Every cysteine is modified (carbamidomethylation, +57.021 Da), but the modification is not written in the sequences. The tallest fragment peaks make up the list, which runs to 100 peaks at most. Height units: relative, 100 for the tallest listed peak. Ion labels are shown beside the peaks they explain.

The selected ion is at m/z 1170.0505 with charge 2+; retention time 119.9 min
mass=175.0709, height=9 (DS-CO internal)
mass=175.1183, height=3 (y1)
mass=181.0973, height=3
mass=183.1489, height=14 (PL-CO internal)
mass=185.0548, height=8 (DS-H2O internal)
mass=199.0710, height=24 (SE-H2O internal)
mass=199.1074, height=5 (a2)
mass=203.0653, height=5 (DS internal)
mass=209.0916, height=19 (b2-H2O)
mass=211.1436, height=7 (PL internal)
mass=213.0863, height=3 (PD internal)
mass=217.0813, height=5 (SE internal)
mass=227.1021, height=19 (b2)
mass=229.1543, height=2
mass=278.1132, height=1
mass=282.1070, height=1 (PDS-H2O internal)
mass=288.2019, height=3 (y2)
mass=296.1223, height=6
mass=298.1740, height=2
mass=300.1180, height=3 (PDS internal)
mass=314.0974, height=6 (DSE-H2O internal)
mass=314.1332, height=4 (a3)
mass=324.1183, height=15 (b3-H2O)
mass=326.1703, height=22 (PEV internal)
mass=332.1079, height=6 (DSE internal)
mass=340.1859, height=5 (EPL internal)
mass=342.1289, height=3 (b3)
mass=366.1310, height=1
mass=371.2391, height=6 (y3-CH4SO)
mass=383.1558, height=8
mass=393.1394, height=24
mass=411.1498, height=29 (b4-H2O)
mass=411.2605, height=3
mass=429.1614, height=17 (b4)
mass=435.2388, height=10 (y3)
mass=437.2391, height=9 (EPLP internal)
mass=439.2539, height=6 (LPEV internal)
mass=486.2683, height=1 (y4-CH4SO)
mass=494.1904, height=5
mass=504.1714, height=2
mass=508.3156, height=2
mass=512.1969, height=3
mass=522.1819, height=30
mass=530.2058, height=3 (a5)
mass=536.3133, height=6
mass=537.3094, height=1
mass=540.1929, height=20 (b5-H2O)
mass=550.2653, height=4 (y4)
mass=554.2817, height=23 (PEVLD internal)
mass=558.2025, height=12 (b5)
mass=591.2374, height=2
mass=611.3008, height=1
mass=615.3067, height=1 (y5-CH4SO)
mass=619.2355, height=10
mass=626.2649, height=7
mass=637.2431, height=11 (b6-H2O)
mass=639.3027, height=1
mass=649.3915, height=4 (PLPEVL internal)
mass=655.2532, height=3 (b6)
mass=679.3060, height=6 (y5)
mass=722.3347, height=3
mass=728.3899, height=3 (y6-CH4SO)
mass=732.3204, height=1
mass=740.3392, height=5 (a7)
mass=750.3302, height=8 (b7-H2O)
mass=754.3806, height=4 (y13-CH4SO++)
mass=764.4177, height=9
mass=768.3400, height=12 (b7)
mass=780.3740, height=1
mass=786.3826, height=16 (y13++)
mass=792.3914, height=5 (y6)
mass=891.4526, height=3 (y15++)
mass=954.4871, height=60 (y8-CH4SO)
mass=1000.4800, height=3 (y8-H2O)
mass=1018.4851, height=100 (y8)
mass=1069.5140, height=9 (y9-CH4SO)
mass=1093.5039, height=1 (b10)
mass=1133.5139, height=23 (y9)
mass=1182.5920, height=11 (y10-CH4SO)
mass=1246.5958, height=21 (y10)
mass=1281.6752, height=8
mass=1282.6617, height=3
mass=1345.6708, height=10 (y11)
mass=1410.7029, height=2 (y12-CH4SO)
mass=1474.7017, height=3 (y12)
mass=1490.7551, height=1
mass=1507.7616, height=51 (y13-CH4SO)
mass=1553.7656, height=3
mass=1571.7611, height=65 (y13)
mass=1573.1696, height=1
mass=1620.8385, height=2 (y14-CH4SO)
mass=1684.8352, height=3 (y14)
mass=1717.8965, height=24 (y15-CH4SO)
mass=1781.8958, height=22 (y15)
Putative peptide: EPDSEPLPEVLDPEIEDM(+15.99)IR
Match probability: 0.99
Modifications: oxidation on M18
Elemental formula: C100H159N23O39S
Calculated mass: 2338.0886 Da
Precursor error: -0.9 ppm
Explained intensity: 84%
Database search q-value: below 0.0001
Organism: Chlamydomonas reinhardtii
Order not fixed by the main ion series: E1-P2, P13-E14

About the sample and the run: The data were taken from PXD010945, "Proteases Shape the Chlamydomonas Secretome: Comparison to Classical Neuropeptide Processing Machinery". Sample species: Chlamydomonas reinhardtii. Sample conditions: material: soluble secretome of mating gametes; extract: SDS-PAGE gel slice, tryptic digest. Protein cleavage by trypsin. MS/MS acquired on Orbitrap Fusion.